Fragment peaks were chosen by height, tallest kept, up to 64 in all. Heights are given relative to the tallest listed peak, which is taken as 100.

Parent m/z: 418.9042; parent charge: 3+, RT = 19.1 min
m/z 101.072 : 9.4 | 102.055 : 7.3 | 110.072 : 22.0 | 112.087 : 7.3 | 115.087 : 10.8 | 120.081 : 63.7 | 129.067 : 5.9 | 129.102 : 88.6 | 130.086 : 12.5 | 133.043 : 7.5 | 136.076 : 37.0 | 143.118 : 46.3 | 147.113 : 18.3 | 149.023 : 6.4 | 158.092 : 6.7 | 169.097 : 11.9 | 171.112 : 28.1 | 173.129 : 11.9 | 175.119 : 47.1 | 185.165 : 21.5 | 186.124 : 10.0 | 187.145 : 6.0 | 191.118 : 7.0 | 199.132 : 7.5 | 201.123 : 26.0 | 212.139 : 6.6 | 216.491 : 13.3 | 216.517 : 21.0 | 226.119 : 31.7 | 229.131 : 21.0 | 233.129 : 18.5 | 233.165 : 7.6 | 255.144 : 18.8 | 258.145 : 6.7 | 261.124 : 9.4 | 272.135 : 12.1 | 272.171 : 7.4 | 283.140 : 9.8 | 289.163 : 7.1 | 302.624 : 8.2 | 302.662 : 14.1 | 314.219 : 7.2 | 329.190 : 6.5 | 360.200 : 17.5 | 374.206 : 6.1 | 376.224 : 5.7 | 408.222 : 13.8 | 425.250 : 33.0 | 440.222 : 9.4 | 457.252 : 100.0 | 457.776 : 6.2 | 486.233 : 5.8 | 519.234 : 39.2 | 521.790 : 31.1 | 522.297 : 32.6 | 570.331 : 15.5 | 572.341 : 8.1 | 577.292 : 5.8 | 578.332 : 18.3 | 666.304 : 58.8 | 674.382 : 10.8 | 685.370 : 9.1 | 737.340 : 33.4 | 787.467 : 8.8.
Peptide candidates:
1. KAPQPYLPANR (confident, 99%)
Chemical formula: C57H91N17O15
Measured neutral mass: 1253.691 Da
Order not fixed by the main ion series: K1-Q4
Annotation: immonium Q (101.072), immonium R-NH3 (112.087), immonium Y (136.076), y1-NH3 (158.092), y1 (175.119), y4^2 (229.131), y2-NH3 (272.135), int PAN (283.140), y2 (289.163), y3 (360.200), int PYL (374.206), b4-NH3 (408.222), b4 (425.250), y4-NH3 (440.222), y4 (457.252), int PQPY (486.233), b5 (522.297), y5 (570.331), b6 (685.370)

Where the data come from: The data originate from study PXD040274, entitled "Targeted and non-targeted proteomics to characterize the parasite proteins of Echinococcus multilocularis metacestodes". Species of origin: Echinococcus multilocularis. Conditions of this sample: material: metacestode vesicle tissue; method: nanoLC C18, Q Exactive, data-dependent label-free. Protease for the digest: trypsin. The fragments were produced by HCD.